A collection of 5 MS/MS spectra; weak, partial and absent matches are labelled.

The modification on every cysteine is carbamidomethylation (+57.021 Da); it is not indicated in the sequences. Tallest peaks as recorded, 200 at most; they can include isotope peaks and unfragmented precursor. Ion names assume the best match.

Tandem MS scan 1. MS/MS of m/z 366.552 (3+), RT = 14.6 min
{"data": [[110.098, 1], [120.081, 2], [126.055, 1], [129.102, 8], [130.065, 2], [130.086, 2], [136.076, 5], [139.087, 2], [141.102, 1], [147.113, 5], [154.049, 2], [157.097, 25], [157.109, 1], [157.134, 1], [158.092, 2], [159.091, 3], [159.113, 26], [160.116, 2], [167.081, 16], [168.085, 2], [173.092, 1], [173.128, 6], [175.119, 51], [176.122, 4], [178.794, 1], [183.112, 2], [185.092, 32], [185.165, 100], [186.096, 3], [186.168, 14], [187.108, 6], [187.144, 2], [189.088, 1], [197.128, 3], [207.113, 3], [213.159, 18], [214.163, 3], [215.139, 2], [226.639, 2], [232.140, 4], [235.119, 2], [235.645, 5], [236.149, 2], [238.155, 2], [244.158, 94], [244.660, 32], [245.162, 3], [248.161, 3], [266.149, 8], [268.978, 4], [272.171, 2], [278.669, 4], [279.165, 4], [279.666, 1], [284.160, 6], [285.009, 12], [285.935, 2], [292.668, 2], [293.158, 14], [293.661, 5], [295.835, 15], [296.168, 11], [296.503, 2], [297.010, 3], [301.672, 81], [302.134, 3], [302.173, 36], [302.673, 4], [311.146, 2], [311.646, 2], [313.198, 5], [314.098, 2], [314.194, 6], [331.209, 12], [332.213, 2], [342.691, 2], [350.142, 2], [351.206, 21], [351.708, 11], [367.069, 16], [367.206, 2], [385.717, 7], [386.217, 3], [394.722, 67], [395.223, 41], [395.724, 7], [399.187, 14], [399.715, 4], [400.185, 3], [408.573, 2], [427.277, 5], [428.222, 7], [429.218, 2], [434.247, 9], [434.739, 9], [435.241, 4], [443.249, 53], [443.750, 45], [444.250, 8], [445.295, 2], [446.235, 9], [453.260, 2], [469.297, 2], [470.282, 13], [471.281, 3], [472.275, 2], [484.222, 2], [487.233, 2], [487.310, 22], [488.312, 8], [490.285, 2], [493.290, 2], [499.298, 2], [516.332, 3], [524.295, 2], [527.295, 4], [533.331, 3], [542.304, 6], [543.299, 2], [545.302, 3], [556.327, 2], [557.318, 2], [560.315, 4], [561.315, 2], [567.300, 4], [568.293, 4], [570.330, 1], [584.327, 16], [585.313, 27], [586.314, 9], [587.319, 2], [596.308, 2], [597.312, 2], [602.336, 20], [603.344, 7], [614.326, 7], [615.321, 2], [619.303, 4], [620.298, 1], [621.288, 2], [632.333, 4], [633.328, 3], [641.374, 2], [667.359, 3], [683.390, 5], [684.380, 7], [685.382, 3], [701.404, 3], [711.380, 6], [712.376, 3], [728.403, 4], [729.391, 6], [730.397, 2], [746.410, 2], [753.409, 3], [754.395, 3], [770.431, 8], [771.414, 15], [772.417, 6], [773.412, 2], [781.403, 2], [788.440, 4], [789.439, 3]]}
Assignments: 175.119 is y1 +R | 487.310 is y4 +GVR | 244.158 is y4^2 | 602.336 is y5 +N[Deamidated] | 301.672 is y5^2 | 701.404 is y6 +V | 351.206 is y6^2 | 788.440 is y7 +S | 394.722 is y7^2 | 443.249 is y8^2 +P | 295.835 is y8^3 | 213.159 is b2 +LV | 157.109 is y1-18 | 158.092 is y1-17 | 314.194 is y2-17 | 469.297 is y4-18 | 470.282 is y4-17 | 235.645 is y4-17^2 | 585.313 is y5-17 | 293.158 is y5-17^2 | 684.380 is y6-17 | 342.691 is y6-17^2 | 770.431 is y7-18 | 771.414 is y7-17 | 385.717 is y7-18^2 | 434.247 is y8-18^2 | 434.739 is y8-17^2 | 453.260 is b9-18^2 | 185.165 is a2 | 129.102 is internal-GV-28 | 157.097 is internal-GV | 159.113 is internal-SV-28 | 167.081 is internal-PS-18 | 185.092 is internal-PS | 187.108 is internal-SV | 197.128 is internal-VP | 266.149 is internal-VPS-18 | 284.160 is internal-VPS | 302.134 is internal-SVN[Deamidated] | 313.198 is internal-GVR | 399.187 is internal-PSVN[Deamidated] | 428.222 is internal-N[Deamidated]GVR | 160.116 is internal-SV-28 isotope | 168.085 is internal-PS-18 isotope | 176.122 is y1 isotope | 186.096 is internal-PS isotope | 186.168 is a2 isotope | 214.163 is b2 isotope | 236.149 is y4-17^2 isotope | 244.660 is y4^2 isotope | 245.162 is y4^2 2nd isotope | 293.661 is y5-17^2 isotope | 296.168 is y8^3 isotope | 296.503 is y8^3 2nd isotope | 302.173 is y5^2 isotope | 302.673 is y5^2 2nd isotope | 351.708 is y6^2 isotope | 386.217 is y7-18^2 isotope | 395.223 is y7^2 isotope | 395.724 is y7^2 2nd isotope | 435.241 is y8-17^2 isotope | 443.750 is y8^2 isotope | 444.250 is y8^2 2nd isotope | 471.281 is y4-17 isotope | 488.312 is y4 isotope | 586.314 is y5-17 isotope | 587.319 is y5-17 2nd isotope | 603.344 is y5 isotope | 685.382 is y6-17 isotope | 772.417 is y7-17 isotope | 789.439 is y7 isotope
Candidates:
1. LVPSVN[Deamidated]GVRR (very high, 99%)
Calculated monoisotopic mass: 1096.6353 Da
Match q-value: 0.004

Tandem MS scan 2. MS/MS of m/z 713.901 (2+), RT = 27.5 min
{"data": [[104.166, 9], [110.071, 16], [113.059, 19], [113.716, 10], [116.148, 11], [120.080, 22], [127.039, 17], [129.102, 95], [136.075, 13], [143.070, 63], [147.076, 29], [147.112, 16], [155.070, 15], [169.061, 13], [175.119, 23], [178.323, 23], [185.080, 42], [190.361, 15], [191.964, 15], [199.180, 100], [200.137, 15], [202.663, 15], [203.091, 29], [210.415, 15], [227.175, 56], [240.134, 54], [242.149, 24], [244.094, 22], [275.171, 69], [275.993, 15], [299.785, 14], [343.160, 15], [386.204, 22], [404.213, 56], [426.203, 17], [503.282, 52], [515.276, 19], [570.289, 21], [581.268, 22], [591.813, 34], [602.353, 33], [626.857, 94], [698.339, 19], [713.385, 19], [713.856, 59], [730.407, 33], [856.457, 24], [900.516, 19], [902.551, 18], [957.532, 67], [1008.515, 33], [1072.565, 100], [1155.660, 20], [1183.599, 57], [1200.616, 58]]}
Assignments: 147.076 is y1 +Q | 275.171 is y2 +K | 404.213 is y3 +E | 503.282 is y4 +V | 602.353 is y5 +V | 730.407 is y6 +Q | 900.516 is y8 +GL | 957.532 is y9 +G | 1072.565 is y10 +D | 1200.616 is y11 +Q | 227.175 is b2 +IL | 386.204 is y3-18 | 1183.599 is y11-17 | 591.813 is y11-18^2 | 199.180 is a2 | 242.149 is internal-LQ | 244.094 is internal-QD | 343.160 is internal-DGGL
Candidates:
1. ILQDGGLQVVEKQ (very high, 99%)
Calculated monoisotopic mass: 1425.7827 Da
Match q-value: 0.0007

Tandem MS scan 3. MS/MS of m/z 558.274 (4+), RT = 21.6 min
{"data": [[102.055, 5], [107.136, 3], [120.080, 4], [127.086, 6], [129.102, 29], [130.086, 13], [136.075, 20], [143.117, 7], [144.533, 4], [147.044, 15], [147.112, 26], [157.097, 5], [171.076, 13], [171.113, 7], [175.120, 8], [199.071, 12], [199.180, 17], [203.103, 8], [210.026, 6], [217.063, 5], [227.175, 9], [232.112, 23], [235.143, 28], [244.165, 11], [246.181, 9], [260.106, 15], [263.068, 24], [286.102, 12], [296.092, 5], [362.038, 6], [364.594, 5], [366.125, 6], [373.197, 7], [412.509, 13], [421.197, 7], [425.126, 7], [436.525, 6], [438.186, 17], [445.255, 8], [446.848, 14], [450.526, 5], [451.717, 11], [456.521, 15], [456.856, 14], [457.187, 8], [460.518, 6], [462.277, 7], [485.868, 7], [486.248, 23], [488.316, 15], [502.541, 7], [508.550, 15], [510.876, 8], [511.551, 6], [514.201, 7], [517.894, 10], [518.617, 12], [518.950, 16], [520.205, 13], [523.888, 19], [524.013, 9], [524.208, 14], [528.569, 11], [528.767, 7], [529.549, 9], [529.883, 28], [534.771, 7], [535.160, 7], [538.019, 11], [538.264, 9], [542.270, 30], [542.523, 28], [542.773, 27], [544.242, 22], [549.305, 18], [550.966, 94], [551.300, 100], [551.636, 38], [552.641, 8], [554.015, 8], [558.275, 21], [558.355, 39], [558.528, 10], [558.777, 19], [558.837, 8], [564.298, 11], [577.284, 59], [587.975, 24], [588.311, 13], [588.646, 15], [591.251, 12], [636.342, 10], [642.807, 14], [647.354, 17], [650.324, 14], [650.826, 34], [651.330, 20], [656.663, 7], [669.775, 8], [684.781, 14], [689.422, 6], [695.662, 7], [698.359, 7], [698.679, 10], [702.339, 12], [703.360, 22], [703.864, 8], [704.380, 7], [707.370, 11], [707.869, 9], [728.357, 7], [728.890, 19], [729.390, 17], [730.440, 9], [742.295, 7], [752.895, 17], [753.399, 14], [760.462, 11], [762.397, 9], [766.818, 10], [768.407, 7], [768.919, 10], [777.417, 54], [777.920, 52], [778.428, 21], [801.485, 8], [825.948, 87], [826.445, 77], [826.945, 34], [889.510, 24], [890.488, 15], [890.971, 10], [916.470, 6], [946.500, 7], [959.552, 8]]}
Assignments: 147.112 is y1 +K | 246.181 is y2 +V | 488.316 is y4 +EI | 647.354 is y10^2 | 728.890 is y11^2 +Y | 777.417 is y12^2 +P | 518.617 is y12^3 | 825.948 is y13^2 +P | 550.966 is y13^3 | 656.663 is y16^3 +STE | 263.068 is b2 +M[Oxidation]D | 129.102 is y1-18 | 130.086 is y1-17 | 762.397 is y6-18 | 768.407 is y12-18^2 | 199.071 is b2-64 | 286.102 is b3-64 | 542.270 is precursor-64^4 | 554.015 is precursor-17^4 | 558.275 is precursor^4 | 102.055 is imm E | 136.075 is imm Y | 518.950 is y12^3 isotope | 542.523 is precursor-64^4 isotope | 542.773 is precursor-64^4 2nd isotope | 551.300 is y13^3 isotope | 551.636 is y13^3 2nd isotope | 558.528 is precursor^4 isotope | 558.777 is precursor^4 2nd isotope | 729.390 is y11^2 isotope | 777.920 is y12^2 isotope | 778.428 is y12^2 2nd isotope | 826.445 is y13^2 isotope | 826.945 is y13^2 2nd isotope
Candidates:
1. M[Oxidation]DSTEPPYSQK[Methyl]RYEEIVK (very low, 25%)
2. M[Oxidation]DSTEPPYSQKR[Methyl]YEEIVK (very low, 15%)
3. other (low, 60%)
The doubt is over which residue is modified.

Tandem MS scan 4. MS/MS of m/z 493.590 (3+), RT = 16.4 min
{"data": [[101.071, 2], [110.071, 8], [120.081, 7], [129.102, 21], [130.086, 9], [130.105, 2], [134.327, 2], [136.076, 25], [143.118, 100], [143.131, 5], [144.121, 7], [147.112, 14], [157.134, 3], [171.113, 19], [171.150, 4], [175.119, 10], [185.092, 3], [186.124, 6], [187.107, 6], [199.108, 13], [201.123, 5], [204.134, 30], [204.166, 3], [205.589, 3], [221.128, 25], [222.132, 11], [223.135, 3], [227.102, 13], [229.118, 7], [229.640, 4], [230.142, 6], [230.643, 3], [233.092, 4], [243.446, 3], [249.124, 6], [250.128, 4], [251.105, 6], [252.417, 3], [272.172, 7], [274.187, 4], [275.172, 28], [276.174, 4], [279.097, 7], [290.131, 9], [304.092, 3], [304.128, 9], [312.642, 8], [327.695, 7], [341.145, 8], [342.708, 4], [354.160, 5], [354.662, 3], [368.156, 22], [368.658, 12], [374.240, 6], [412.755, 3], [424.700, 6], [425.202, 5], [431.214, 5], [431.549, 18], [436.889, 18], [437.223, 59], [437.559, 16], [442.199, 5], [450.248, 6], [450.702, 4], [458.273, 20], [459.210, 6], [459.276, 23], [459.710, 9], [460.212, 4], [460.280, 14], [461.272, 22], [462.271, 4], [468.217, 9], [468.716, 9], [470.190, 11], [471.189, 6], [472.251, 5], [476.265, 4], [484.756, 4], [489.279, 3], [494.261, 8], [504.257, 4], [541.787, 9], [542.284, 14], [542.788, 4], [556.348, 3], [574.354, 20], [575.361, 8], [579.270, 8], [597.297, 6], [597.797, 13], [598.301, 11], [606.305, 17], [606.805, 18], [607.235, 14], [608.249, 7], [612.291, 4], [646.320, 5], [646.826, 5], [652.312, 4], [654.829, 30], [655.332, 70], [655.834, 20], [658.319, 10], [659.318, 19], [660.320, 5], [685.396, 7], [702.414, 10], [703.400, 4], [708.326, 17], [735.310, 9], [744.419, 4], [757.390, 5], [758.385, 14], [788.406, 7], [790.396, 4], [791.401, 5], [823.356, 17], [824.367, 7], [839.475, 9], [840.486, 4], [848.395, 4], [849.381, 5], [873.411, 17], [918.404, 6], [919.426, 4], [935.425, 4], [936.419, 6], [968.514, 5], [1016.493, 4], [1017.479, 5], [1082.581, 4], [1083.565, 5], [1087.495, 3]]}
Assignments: 147.112 is y1 +K | 204.134 is y2 +G | 275.172 is y3 +A | 374.240 is y4 +V | 461.272 is y5 +S | 574.354 is y6 +L | 702.414 is y7 +Q | 839.475 is y8 +H | 968.514 is y9 +E | 484.756 is y9^2 | 541.787 is y10^2 +N | 606.305 is y11^2 +E | 654.829 is y12^2 +P | 436.889 is y12^3 | 171.113 is b2 +GL | 129.102 is y1-18 | 130.086 is y1-17 | 186.124 is y2-18 | 187.107 is y2-17 | 556.348 is y6-18 | 342.708 is y7-18^2 | 597.297 is y11-18^2 | 597.797 is y11-17^2 | 646.320 is y12-17^2 | 658.319 is b13-17^2 | 143.118 is a2 | 341.145 is internal-PEN | 470.190 is internal-PENE | 735.310 is internal-PENEHQ | 101.071 is imm Q | 110.071 is imm H | 130.105 is y1-18 isotope | 144.121 is a2 isotope | 276.174 is y3 isotope | 462.271 is y5 isotope | 471.189 is internal-PENE isotope | 575.361 is y6 isotope | 598.301 is y11-17^2 isotope | 606.805 is y11^2 isotope | 646.826 is y12-17^2 isotope | 840.486 is y8 isotope
Candidates:
1. GLPENEHQLSVAGK (very high, 99%)
Calculated monoisotopic mass: 1477.7525 Da
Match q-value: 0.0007

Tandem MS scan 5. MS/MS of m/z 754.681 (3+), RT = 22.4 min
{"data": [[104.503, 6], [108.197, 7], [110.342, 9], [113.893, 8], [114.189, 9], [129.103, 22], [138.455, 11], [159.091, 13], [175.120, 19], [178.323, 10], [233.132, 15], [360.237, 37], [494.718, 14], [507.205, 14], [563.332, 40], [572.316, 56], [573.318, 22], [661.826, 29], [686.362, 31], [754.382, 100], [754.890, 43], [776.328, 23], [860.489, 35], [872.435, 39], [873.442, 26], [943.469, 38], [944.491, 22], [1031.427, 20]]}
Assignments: 175.120 is y1 +R | 360.237 is y3 +GK | 572.316 is y5 +PD | 686.362 is y6 +N | 872.435 is y7 +W | 943.469 is y8 +A | 1031.427 is b9 | 507.205 is b9-18^2 | 159.091 is imm W | 573.318 is y5 isotope | 873.442 is y7 isotope
Candidates:
1. M[Oxidation]SQSHEDSLTSVAWNPDGKR with an M+1 precursor (high, 90%)
Calculated monoisotopic mass: 2260.0179 Da
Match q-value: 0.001

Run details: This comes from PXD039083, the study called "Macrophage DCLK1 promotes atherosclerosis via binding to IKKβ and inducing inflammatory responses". The specimen is from Homo sapiens. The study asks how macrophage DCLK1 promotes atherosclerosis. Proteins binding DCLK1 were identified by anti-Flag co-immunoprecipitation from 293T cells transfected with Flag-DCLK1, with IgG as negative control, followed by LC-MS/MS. Lysates of 293T cells transfected with Flag-DCLK1 were immunoprecipitated with anti-Flag antibody or control IgG on Protein A+G agarose; LC-MS/MS on Q Exactive Plus. Recorded for this sample: strain: HEK293T; material: cell lysate immunoprecipitate; genotype: Flag-DCLK1 overexpression; extract: co-immunoprecipitation. Digestion: trypsin. Run on Q Exactive Plus, fragmented with HCD.